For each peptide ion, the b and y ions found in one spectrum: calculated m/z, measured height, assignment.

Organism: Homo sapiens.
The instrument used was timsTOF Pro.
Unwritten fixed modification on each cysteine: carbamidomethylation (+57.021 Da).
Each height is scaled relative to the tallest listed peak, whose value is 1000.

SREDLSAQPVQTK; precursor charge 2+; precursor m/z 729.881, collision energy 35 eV
248.160 / 292 (y2)
376.219 / 466 (y3)
488.210 / 275 (b4)
572.340 / 1000 (y5)
601.294 / 62 (b5)
688.326 / 393 (b6)
700.399 / 449 (y6)
759.363 / 399 (b7)
887.422 / 730 (b8)
1083.543 / 449 (b10)
1086.579 / 56 (y10)
1211.601 / 236 (b11)
1312.649 / 56 (b12)

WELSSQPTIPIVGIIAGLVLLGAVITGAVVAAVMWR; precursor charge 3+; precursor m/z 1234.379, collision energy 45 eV
591.307 / 1000 (y4)
731.336 / 817 (b6)
733.381 / 383 (y6)
931.518 / 350 (y8)
1042.520 / 600 (b9)
1059.577 / 400 (y10)

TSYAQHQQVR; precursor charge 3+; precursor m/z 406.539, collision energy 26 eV
274.187 / 126 (y2)
334.185 / 400 (y5^2+)
352.150 / 111 (b3)
402.246 / 516 (y3)
408.685 / 63 (b7^2+)
423.187 / 17 (b4)
433.733 / 243 (y7^2+)
515.265 / 89 (y8^2+)
522.249 / 36 (b9^2+)
530.305 / 1000 (y4)
558.781 / 133 (y9^2+)
667.363 / 809 (y5)
795.422 / 297 (y6)
816.363 / 53 (b7)
866.459 / 287 (y7)
1043.490 / 34 (b9)

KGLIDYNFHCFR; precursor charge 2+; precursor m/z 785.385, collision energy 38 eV
299.208 / 306 (b3)
322.187 / 333 (y2)
412.292 / 500 (b4)
482.218 / 958 (y3)
527.319 / 833 (b5)
619.277 / 1000 (y4)
690.382 / 194 (b6)
766.345 / 931 (y5)
804.425 / 347 (b7)
880.388 / 139 (y6)
951.493 / 181 (b8)
1043.452 / 278 (y7)
1088.552 / 583 (b9)
1158.479 / 819 (y8)
1271.563 / 653 (y9)
1384.647 / 514 (y10)

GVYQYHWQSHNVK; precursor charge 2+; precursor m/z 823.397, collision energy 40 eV
246.181 / 733 (y2)
320.160 / 400 (b3)
360.224 / 883 (y3)
448.219 / 750 (b4)
497.283 / 417 (y4)
584.315 / 1000 (y5)
611.282 / 833 (b5)
712.374 / 900 (y6)
748.341 / 367 (b6)
898.453 / 433 (y7)
934.421 / 683 (b7)
1035.512 / 367 (y8)
1062.479 / 417 (b8)
1149.511 / 933 (b9)
1198.575 / 817 (y9)
1286.570 / 450 (b10)
1326.634 / 717 (y10)

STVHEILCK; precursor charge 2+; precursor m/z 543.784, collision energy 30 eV
307.143 / 816 (y2)
420.228 / 504 (y3)
425.214 / 1000 (b4)
533.312 / 408 (y4)
554.257 / 752 (b5)
662.354 / 992 (y5)
667.341 / 520 (b6)
780.425 / 328 (b7)
799.413 / 368 (y6)
898.482 / 352 (y7)
940.456 / 280 (b8)

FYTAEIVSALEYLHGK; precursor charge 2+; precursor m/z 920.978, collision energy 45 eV
204.134 / 150 (y2)
311.139 / 406 (b2)
341.193 / 1000 (y3)
412.187 / 413 (b3)
454.277 / 644 (y4)
483.224 / 225 (b4)
612.266 / 337 (b5)
617.341 / 531 (y5)
725.350 / 669 (b6)
746.383 / 544 (y6)
824.419 / 200 (b7)
859.467 / 506 (y7)
911.451 / 75 (b8)
930.504 / 344 (y8)
982.488 / 306 (b9)
1017.536 / 688 (y9)
1116.605 / 500 (y10)
1229.689 / 344 (y11)
1358.731 / 300 (y12)
1429.769 / 188 (y13)

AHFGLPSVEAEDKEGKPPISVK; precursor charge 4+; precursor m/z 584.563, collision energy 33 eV
209.103 / 241 (b2)
246.181 / 160 (y2)
312.169 / 422 (b6^2+)
320.705 / 266 (y6^2+)
333.213 / 440 (y3)
356.172 / 454 (b3)
413.193 / 458 (b4)
446.297 / 124 (y4)
477.785 / 181 (y9^2+)
526.277 / 1000 (b5)
541.832 / 110 (y10^2+)
543.350 / 294 (y5)
599.346 / 266 (y11^2+)
623.330 / 106 (b6)
640.403 / 227 (y6)
663.867 / 192 (y12^2+)
699.385 / 270 (y13^2+)
710.362 / 291 (b7)
763.907 / 163 (y14^2+)
768.498 / 337 (y7)
784.373 / 35 (b15^2+)
809.430 / 174 (b8)
813.441 / 227 (y15^2+)
825.519 / 145 (y8)
856.957 / 43 (y16^2+)
905.483 / 35 (y17^2+)
938.473 / 89 (b9)
954.562 / 152 (y9)
1326.726 / 74 (y12)